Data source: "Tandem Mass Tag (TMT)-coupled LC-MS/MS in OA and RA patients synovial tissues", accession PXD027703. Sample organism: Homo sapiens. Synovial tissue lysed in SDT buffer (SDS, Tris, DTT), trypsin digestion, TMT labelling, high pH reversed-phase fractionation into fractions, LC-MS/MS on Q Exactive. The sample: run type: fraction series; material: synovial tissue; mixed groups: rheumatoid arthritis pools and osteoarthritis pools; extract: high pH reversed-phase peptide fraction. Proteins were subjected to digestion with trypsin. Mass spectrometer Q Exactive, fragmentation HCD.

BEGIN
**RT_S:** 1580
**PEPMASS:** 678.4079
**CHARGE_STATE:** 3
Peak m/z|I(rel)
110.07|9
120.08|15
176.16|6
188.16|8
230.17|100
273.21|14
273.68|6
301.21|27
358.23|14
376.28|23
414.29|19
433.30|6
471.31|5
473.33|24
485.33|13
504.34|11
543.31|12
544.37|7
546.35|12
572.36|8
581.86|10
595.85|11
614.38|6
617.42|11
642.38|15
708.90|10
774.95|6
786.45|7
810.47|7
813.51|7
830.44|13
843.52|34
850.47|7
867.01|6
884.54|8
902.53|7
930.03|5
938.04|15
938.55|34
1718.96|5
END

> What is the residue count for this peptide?
Length: 12 residues.

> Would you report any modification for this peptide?
Yep: a TMT 6/10/11-plex tag on the N-terminus, carbamidomethylation on C6, a TMT 6/10/11-plex tag on K7 and a TMT 6/10/11-plex tag on K12.

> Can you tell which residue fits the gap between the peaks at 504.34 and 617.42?
The gap amounts to 113.08; the matching residue is leucine or isoleucine (L/I) at residue mass 113.08.

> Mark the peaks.
m/z 376.28: y1
m/z 504.34: y2
m/z 617.42: y3
m/z 843.52: y5
m/z 774.95: y9 2+
m/z 810.47: y10 2+
m/z 867.01: y11 2+
m/z 301.21: b1
m/z 414.29: b2
m/z 485.33: b3
m/z 572.36: b4
m/z 595.85: b7 2+
m/z 708.90: b9 2+
m/z 273.21: a1
m/z 230.17: cleaved tag

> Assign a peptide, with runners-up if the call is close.
[+229.1629]-ALASTC[+57.0215]K[+229.1629]PELQK[+229.1629]
ID confidence: near certain, 99%

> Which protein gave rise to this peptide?
Protein Niban 1 (NIBAN1, Q9BZQ8), residues 511 to 522.

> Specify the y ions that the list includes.
y1, y2, y3, y5, y9, y10 and y11.

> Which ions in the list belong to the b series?
b1, b2, b3, b4, b7 and b9.